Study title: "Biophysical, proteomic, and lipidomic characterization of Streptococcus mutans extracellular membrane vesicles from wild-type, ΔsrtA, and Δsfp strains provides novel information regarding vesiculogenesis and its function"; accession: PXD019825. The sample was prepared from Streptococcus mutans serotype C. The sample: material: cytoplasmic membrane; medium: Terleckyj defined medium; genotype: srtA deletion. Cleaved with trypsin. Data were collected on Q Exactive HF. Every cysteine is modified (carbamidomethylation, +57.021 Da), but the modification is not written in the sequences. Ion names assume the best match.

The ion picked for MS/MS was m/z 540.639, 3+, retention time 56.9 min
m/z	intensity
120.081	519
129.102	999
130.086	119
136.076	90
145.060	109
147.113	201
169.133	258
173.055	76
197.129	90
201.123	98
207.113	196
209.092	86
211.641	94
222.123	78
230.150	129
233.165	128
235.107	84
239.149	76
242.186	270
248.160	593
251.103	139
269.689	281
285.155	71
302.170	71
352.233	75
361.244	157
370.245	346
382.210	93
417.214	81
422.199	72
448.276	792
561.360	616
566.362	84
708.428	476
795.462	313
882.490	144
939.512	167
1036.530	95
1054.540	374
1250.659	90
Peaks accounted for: imm(F) 120.08; y1-H2O 129.10; y1-NH3 130.09; int. GS 145.06; y1 147.11; int. PV-CO 169.13; int. N(+0.98)G 173.06; int. PV 197.13; int. IS 201.12; int. SF-CO 207.11; y2-H2O 230.15; int. SF 235.11; b2 242.19; y2 248.16; int. SIT 302.17; b3-H2O 352.23; y3 361.24; b3 370.25; y4 448.28; y5 561.36; b5 566.36; y6 708.43; y7 795.46; y8 882.49; y9 939.51; y10-H2O 1036.53; y10 1054.54; y12 1250.66
Best candidate: LKQPVN(+0.98)GSSFISITK
Probability correct: 99%
Mods: deamidation on N6; Chemical formula: C73H122N18O23; Backbone bonds with an ion: 12 of 14; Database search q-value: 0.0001; Protein: Cation-transporting P-type ATPase (IGS65_000915, A0AAX1K2Q8); Taxon: Streptococcus mutans; Measured neutral mass: 1618.895 Da; Residues the ladder does not order: L1-K2, P4-V5